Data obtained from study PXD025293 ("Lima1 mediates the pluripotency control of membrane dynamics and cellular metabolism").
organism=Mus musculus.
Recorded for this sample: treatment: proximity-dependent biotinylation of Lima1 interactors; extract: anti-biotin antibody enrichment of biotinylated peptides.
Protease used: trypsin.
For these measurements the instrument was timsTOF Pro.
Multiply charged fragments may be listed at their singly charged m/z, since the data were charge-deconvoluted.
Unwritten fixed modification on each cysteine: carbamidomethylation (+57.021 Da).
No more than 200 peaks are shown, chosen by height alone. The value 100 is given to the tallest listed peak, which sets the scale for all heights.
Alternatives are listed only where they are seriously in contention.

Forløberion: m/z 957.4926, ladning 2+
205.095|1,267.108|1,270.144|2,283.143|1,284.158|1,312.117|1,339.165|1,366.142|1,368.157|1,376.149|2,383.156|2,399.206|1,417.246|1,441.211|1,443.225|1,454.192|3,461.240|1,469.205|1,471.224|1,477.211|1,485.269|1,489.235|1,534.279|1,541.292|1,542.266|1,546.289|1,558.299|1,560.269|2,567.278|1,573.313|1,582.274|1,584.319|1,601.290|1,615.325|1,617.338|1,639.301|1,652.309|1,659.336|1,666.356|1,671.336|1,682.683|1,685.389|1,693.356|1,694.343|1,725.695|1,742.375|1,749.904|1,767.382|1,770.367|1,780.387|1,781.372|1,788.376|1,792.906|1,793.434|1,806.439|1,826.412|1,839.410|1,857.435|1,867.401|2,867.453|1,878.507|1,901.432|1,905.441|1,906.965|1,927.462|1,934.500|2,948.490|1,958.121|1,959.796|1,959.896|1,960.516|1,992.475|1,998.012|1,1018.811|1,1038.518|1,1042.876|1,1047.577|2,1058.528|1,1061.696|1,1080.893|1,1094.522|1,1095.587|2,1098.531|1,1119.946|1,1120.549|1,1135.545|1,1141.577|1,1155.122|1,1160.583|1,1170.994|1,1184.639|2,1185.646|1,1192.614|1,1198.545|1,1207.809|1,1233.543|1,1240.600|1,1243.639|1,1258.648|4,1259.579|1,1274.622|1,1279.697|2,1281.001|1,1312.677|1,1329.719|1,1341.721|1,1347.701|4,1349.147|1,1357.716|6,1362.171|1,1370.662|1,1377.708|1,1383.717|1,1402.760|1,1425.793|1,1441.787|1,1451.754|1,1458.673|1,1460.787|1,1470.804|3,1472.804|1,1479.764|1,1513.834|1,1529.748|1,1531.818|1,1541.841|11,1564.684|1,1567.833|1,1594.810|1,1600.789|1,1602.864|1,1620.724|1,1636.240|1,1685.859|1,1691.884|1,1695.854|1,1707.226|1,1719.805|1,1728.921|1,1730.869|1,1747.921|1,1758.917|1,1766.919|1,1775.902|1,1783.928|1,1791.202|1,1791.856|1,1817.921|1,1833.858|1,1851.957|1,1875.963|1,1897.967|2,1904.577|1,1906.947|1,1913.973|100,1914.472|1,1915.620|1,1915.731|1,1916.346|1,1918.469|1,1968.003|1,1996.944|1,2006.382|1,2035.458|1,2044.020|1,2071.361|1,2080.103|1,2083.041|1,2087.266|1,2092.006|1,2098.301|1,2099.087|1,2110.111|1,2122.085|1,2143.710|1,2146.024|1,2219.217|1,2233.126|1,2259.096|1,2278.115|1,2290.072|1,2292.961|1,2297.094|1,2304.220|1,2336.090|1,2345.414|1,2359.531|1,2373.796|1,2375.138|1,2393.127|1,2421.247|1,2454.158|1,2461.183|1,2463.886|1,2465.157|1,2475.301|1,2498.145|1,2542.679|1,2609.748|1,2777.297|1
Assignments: y3 +ELR (417.246) | y4 +E (546.289) | y5 +F (693.356) | y6 +L (806.439) | y7 +Q (934.500) | y8 +L (1047.577) | y9 +H (1184.639) | y10 +Y (1347.701) | y11 +I (1460.787) | y12 +A (1531.818) | y13 +A (1602.864) | b3 +(-18.01)-EAE (312.117) | b4 +A (383.156) | b5 +A (454.192) | b6 +I (567.278) | b8 +YH (867.401) | precursor-H2O^2+ (948.490) | precursor (1913.973) | y9 13C (1185.646)
Potential peptides:
  (-18.01)-EAEAAIYHLQLFEELR | uncertain, 40%
  other | uncertain, 60%